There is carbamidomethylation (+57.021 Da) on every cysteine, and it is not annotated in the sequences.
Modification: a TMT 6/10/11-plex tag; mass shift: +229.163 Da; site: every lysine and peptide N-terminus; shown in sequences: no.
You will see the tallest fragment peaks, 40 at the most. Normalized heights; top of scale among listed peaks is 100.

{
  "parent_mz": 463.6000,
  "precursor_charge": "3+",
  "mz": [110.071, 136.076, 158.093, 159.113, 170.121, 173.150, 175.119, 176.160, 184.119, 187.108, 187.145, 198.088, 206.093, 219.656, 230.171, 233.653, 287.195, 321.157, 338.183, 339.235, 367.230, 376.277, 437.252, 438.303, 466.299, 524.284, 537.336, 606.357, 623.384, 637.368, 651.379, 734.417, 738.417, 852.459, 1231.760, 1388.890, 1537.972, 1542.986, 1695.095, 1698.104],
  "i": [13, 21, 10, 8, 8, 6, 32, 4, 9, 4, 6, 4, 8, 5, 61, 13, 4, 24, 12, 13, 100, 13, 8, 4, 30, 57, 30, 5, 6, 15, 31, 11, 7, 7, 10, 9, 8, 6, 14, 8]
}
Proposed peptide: HVANTLSVYR (confidence 0.99)
Formula: C59[13C]4H102N17[15N]O17
Calculated mass: 1387.7775 Da
Mass error: +0.5 ppm
Matched intensity: 82%
Backbone bonds with an ion: 9 of 9
From protein: GPI-anchor transamidase (PIGK, Q92643)
Protein positions: 61-70
Protein's organism: Homo sapiens
Observed mass: 1387.778 Da
Residues whose order the peaks leave open: none
Fragment matches: Imm-H at 110.071, Imm-Y at 136.076, y1-NH3 at 158.093, int(SV-CO) at 159.113, y1 at 175.119, b1++ at 184.119, int(SV) at 187.108, whole tag at 230.171, b2++ at 233.653, y2-NH3 at 321.157, y2 at 338.183, a1 at 339.235, b1 at 367.230, y3 at 437.252, a2 at 438.303, b2 at 466.299, y4 at 524.284, b3 at 537.336, a4 at 623.384, y5 at 637.368, b4 at 651.379, b5-H2O at 734.417, y6 at 738.417, y7 at 852.459

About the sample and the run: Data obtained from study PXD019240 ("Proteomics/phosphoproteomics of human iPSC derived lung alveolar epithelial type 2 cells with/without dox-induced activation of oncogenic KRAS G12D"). The sample originates from Homo sapiens. Conditions of this sample: strain: iPSC line with NKX2-1 GFP and SFTPC tdTomato reporters; material: iPSC-derived alveolar epithelial type 2 cells; genotype: doxycycline-inducible KRAS G12D in AAVS1; extract: whole proteome; tmt mix: doxycycline vs vehicle. Digestion was done with trypsin. Spectra from Q Exactive HF-X. Processing: isotope clusters collapsed and converted to charge 1; other peaks left as measured.